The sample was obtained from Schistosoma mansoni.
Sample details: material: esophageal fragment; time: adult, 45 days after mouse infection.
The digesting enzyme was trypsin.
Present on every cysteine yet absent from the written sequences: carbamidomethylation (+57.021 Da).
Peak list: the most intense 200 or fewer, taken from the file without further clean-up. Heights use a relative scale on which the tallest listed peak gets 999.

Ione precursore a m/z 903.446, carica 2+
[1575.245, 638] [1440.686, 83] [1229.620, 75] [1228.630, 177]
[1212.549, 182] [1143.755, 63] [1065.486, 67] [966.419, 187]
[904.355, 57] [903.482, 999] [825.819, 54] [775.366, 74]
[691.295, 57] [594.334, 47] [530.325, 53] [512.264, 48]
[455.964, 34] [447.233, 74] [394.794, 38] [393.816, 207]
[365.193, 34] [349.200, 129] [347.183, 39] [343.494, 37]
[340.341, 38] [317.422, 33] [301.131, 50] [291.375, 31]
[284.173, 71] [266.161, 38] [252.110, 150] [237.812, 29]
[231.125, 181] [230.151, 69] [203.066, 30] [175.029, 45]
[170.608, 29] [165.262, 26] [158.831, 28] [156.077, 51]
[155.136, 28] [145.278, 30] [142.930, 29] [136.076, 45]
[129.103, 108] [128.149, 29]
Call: TKHNLFVSSTEDYHK
Reliability: very strong, 99%
Chemical formula: C80H120N22O26 | Theoretical neutral mass: 1804.8744 Da | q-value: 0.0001 | Protein match: T-complex protein 1 subunit epsilon (G4VF75) | Protein positions: 267-281 | Species: Schistosoma mansoni | Neutral mass: 1804.877 Da
Annotation:
966.419  y8
1212.549  y10
349.200  b3-H2O
129.103  y1-H2O
447.233  y3
284.173  y2
230.151  b2
1065.486  y9
691.295  y5
512.264  int(HNLF)
594.334  b5
136.076  imm. Y
266.161  y2-H2O
365.193  int(HNL)